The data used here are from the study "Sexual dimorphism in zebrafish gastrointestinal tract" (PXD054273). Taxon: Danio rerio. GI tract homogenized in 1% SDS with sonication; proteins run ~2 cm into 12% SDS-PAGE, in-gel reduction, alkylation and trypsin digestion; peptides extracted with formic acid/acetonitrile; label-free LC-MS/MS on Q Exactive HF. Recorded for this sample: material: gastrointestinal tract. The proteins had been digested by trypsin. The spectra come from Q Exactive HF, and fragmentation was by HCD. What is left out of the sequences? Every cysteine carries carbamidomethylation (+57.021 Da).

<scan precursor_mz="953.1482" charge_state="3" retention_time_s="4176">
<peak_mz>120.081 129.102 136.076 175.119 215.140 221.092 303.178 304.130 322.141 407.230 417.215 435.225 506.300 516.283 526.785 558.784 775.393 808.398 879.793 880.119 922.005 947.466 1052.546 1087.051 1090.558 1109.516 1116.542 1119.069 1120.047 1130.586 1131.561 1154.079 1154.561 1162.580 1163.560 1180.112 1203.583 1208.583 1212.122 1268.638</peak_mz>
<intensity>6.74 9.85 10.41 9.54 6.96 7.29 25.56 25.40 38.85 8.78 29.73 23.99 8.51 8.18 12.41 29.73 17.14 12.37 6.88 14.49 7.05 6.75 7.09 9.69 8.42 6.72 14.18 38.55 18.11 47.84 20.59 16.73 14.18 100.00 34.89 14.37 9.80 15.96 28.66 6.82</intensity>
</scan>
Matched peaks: 175.119 is y1 +R; 303.178 is y3 +GA; 1116.542 is y10; 558.784 is y10++; 1090.558 is y20++; 1119.069 is y21++ +G; 1162.580 is y22++ +S; 1212.122 is y23++ +V; 1268.638 is y24++ +L; 879.793 is y25+++ +T; 221.092 is b2 +GY; 322.141 is b3 +T; 435.225 is b4 +L; 526.785 is y10-CH4SO++; 1154.079 is y22-NH3++; 1180.112 is y23-CH4SO++; 1203.583 is y23-NH3++; 304.130 is b3-H2O; 417.215 is b4-H2O; 516.283 is b5-H2O; 407.230 is a4; 947.466 is precursor-NH3+++; 215.140 is TL internal; 136.076 is immonium Y
Plausible peptides:
1. GYTLVSGGTDNHLVLVDLRPQGM[Oxidation]DGAR	0.90
Modifications: oxidation on M23 | Monoisotopic mass: 2856.4188 Da | Error: +1.4 ppm | Explained intensity: 66% | Cleavages seen: 9 of 26 | Taxon: Danio rerio | Order not fixed by the main ion series: G1-Y2, G8-D17, L18-D24, G25-A26